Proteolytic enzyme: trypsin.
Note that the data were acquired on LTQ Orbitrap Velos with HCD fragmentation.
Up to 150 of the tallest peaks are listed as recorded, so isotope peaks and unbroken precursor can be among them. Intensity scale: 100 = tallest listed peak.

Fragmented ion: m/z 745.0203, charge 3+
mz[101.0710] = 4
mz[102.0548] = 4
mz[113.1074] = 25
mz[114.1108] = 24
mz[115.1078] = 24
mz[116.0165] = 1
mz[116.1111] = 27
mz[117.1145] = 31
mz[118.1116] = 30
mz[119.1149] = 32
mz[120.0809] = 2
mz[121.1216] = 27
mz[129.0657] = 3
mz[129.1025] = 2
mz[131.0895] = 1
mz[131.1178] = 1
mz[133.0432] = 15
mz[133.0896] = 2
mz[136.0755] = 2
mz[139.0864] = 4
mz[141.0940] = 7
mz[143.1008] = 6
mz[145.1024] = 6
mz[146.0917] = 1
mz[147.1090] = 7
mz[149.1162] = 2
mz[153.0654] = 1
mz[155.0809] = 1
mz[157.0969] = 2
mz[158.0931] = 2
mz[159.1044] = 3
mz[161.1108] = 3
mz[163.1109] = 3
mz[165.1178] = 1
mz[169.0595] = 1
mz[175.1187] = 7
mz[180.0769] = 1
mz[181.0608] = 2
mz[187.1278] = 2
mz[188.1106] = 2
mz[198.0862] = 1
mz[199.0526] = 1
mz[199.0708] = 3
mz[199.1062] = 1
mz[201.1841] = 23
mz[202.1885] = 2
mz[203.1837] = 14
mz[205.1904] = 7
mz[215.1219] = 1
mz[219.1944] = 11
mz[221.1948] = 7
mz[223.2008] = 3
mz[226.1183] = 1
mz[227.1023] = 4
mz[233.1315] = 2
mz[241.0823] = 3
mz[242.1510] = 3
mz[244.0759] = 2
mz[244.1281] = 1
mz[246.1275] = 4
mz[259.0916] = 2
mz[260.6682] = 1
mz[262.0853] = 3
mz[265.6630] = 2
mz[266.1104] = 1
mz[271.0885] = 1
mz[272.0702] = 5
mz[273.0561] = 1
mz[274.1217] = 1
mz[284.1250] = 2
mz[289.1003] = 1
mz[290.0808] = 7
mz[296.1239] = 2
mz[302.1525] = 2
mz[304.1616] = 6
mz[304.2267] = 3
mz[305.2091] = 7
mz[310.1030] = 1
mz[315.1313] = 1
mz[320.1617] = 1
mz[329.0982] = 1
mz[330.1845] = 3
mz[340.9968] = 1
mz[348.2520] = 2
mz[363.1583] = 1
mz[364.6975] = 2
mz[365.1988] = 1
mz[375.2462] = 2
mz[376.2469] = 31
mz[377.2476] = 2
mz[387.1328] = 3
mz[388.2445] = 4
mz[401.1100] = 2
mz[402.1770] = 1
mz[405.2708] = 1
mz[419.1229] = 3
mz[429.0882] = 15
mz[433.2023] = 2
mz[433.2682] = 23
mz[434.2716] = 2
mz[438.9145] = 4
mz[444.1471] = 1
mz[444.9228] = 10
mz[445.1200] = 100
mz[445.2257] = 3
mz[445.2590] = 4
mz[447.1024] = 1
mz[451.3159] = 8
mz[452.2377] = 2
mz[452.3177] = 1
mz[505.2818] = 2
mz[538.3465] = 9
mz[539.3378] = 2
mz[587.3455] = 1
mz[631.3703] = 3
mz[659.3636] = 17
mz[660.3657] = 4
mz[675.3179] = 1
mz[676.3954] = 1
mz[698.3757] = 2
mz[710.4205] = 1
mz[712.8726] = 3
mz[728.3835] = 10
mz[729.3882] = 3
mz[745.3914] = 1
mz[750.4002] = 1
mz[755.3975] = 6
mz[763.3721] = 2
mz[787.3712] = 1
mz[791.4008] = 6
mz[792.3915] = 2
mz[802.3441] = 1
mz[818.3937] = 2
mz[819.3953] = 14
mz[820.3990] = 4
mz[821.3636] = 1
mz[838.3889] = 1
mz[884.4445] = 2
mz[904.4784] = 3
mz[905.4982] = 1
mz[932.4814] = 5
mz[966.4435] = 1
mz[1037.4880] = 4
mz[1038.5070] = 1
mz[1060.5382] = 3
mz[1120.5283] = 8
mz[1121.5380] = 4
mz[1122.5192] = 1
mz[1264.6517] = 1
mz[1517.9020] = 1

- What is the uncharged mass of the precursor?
  Take the m/z, subtract 1.00728, multiply what remains by 3, and you get 2232.039 Da.

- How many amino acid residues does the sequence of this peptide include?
  14 amino acid residues.

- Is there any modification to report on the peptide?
  The answer is yes: an iTRAQ 8-plex tag on the N-terminus, carbamidomethylation on C5, carbamidomethylation on C8, carbamidomethylation on C12 and an iTRAQ 8-plex tag on K14.

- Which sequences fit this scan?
  [+304.2054]-AGPEC[+57.0215]LQC[+57.0215]EEGC[+57.0215]SK[+304.2054]
Conf.: confident, 99%

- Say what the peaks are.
  101.0710 immonium Q; 102.0548 immonium E; 113.1074 tag reporter; 114.1108 tag reporter; 115.1078 tag reporter; 116.1111 tag reporter; 117.1145 tag reporter; 118.1116 tag reporter; 119.1149 tag reporter; 121.1216 tag reporter; 133.0432 immonium C(cam); 260.6682 y2-H2O 2+; 266.1104 int(GPE-H2O); 284.1250 int(GPE); 305.2091 cleaved tag; 348.2520 a1; 376.2469 b1; 377.2476 b1 13C; 387.1328 int(PEC[+57.0215]); 401.1100 int(C[+57.0215]EE-H2O); 402.1770 int(C[+57.0215]LQ); 405.2708 a2; 419.1229 int(C[+57.0215]EE); 433.2682 b2; 434.2716 b2 13C; 444.1471 int(GPEC[+57.0215]); 451.3159 y1; 452.3177 y1 13C; 538.3465 y2; 631.3703 a4; 659.3636 b4; 660.3657 b4 13C; 698.3757 y3; 755.3975 y4; 791.4008 a5; 792.3915 a5 13C; 819.3953 b5; 820.3990 b5 13C; 884.4445 y5; 904.4784 a6; 932.4814 b6; 1060.5382 b7

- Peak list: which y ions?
  y1, y2, y3, y4 and y5.

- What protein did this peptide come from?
  Nuclear transcription factor, X-box binding-like 1 (Nfxl1, F1LNF3, Rattus norvegicus), residues 748 to 761; number of other genes with the same peptide: 2.

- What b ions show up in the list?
  b1, b2, b4, b5, b6 and b7.

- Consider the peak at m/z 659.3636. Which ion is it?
  The peak at m/z 659.3636 belongs to b4, i.e. the first 4 residues (AGPE), charge 1+.